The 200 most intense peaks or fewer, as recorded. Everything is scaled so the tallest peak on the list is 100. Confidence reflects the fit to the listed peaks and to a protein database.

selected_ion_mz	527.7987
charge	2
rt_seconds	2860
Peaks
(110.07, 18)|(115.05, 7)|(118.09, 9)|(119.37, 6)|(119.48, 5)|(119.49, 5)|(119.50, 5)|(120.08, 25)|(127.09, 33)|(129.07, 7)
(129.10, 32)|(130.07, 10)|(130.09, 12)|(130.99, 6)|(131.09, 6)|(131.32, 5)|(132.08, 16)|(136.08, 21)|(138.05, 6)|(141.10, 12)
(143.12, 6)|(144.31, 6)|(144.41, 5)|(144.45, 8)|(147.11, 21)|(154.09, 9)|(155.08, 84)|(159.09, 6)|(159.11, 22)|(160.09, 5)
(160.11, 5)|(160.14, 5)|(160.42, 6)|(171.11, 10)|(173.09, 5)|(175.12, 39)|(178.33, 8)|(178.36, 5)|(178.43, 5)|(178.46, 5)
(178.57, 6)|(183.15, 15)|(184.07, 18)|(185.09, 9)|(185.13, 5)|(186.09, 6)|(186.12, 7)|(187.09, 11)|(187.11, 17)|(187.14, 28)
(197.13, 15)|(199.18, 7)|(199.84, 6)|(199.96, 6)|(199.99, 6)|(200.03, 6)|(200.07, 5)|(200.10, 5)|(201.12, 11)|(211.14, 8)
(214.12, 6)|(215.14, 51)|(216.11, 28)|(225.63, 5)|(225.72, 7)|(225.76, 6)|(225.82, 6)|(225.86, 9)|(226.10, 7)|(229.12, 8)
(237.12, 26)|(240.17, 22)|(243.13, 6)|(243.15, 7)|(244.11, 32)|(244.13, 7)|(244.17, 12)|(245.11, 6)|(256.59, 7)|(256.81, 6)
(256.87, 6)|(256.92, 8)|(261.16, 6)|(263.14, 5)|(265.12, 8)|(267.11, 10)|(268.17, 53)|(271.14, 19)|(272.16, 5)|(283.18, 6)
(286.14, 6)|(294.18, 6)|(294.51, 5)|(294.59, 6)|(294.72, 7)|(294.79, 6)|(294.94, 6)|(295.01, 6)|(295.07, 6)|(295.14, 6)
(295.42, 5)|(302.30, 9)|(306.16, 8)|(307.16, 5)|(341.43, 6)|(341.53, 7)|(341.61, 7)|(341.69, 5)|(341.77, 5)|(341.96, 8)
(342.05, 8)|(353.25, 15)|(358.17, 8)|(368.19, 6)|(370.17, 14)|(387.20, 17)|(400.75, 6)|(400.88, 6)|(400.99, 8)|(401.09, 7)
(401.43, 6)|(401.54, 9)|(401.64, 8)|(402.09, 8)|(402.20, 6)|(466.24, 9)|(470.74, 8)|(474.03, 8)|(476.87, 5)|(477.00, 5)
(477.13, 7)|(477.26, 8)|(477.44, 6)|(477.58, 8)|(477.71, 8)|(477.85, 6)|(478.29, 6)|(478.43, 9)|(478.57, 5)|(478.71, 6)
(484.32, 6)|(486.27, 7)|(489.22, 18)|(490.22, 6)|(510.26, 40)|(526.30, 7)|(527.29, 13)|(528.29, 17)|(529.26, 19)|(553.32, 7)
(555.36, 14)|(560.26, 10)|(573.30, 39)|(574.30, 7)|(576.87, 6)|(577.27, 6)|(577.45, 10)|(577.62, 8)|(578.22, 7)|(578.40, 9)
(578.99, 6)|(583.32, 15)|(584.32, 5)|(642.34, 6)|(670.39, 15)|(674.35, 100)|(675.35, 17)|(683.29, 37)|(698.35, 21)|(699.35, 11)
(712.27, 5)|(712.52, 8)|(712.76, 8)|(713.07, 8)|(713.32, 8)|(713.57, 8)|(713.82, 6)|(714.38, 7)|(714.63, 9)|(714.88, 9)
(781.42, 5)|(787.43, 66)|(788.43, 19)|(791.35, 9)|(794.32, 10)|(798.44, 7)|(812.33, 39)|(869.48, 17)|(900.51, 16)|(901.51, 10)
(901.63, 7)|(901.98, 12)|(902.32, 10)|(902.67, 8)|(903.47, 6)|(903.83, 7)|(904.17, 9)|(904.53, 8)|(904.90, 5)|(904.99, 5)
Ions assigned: 127.09 is a2 | 155.08 is b2 | 175.12 is y1 | 240.17 is a3 | 268.17 is b3 | 370.17 is y3-NH3 | 387.20 is y3 | 486.27 is y4 | 573.30 is y5 | 574.30 is y5 iso1 | 674.35 is y6 | 675.35 is y6 iso1 | 787.43 is y7 | 788.43 is y7 iso1 | 900.51 is y8 | 901.51 is y8 iso1
Proposed peptide: GPIITSVPDR [0.99]
Mods: none
Explained intensity: 24%
Bonds covered: 7 of 9
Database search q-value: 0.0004
Source protein: Nuclear pore complex, Nup214/CAN component (A0A0F7SVL6)
Stretches of unproven order: G1-P2, P8-D9

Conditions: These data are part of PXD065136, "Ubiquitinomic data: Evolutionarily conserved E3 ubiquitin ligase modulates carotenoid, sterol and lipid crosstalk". Species: Phaffia rhodozyma. Sample conditions: strain: CBS 6938; material: cells; time: 12 h culture; extract: K-ε-GG ubiquitin remnant peptide enrichment. Digestion protease: trypsin. Recorded with HCD fragmentation (instrument: Q Exactive HF-X).